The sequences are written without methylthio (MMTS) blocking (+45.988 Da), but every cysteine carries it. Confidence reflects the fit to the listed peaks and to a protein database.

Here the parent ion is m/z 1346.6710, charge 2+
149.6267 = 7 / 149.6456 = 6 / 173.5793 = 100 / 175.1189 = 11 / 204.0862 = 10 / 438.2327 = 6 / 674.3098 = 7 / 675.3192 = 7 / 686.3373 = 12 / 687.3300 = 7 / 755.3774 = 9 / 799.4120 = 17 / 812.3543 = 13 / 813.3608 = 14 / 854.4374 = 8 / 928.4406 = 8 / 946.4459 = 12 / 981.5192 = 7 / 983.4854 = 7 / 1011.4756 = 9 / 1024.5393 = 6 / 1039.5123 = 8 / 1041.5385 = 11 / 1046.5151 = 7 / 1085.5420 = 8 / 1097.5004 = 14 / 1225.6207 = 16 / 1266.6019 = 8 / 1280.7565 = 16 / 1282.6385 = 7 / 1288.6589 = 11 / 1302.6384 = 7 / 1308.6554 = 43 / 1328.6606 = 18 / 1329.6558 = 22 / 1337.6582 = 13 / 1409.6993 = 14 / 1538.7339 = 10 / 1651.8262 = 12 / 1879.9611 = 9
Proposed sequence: NQPGSTLTEILETPATGQQELEHAK (90%)
PTMs: none
Chemical formula: C114H186N32O43
Calculated monoisotopic mass: 2691.3352 Da
Mass error: -2.9 ppm
Share of listed intensity explained: 26%
Bond coverage: 8 of 24
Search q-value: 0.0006
From protein: Ras GTPase-activating-like protein IQGAP2 (Iqgap2, Q3UQ44)
Organism: Mus musculus
Precursor neutral mass: 2691.327 Da
Labelled peaks: 854.4374 [y7], 928.4406 [b9], 1039.5123 [y9], 1225.6207 [y23 2+], 1266.6019 [b12-NH3], 1308.6554 [y12], 1337.6582 [parent-H2O 2+], 1409.6993 [y13], 1538.7339 [y14], 1651.8262 [y15]

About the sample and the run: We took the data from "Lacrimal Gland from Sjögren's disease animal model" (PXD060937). The biological source of the sample is Mus musculus. The sample was digested using trypsin. Fragmentation: HCD; instrument: Orbitrap Fusion ETD.